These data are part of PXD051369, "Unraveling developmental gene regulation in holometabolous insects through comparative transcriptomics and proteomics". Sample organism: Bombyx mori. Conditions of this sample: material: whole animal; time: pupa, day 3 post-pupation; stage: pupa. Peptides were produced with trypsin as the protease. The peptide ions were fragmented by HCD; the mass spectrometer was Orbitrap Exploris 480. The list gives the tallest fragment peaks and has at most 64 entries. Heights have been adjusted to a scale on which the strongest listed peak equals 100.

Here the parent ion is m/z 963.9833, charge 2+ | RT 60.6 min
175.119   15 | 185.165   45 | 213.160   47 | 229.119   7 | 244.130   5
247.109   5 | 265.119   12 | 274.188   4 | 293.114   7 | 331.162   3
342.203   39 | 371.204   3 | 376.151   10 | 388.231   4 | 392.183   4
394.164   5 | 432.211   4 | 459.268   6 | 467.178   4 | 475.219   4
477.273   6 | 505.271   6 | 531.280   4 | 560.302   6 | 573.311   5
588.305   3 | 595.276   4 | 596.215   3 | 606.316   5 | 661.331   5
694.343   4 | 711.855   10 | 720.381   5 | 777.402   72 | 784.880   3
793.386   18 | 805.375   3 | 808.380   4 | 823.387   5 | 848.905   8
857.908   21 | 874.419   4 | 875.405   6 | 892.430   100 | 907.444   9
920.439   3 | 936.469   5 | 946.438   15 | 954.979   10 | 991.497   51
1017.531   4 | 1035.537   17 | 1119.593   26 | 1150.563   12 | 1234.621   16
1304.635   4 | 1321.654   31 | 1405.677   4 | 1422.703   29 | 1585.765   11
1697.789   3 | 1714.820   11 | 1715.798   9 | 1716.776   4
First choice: IVEYTSDKVN[Deamidated]GFNANVR (almost certain)
Precursor error: +1.9 ppm
Intensity explained: 92%
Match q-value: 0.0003
Protein match: Putative cuticle protein (BmorCPR75, C0H6R7)
Taxon: Bombyx mori
Measured neutral mass: 1925.952 Da
Interpreted peaks: 175.119 [y1], 274.188 [y2], 388.231 [y3], 459.268 [y4], 573.311 [y5], 720.381 [y6], 777.402 [y7], 892.430 [y8], 991.497 [y9], 1119.593 [y10], 560.302 [y10^2], 1234.621 [y11], 1321.654 [y12], 661.331 [y12^2], 1422.703 [y13], 711.855 [y13^2], 1585.765 [y14], 793.386 [y14^2], 1714.820 [y15], 857.908 [y15^2], 907.444 [y16^2], 213.160 [b2], 342.203 [b3], 505.271 [b4], 606.316 [b5], 808.380 [b7], 936.469 [b8], 1035.537 [b9], 1150.563 [b10], 371.204 [y3-NH3], 875.405 [y8-NH3], 1304.635 [y12-NH3], 1405.677 [y13-NH3], 784.880 [y14-NH3^2], 1697.789 [y15-NH3], 848.905 [y15-H2O^2], 588.305 [b5-H2O], 1017.531 [b9-H2O], 185.165 [a2], 477.273 [a4], 954.979 [precursor-H2O^2], 229.119 [int. VE], 244.130 [int. DK], 247.109 [int. YT-H2O], 265.119 [int. YT], 293.114 [int. EY], 331.162 [int. SDK], 376.151 [int. EYT-H2O], 392.183 [int. VEY], 394.164 [int. EYT], 432.211 [int. TSDK], 467.178 [int. YTSD]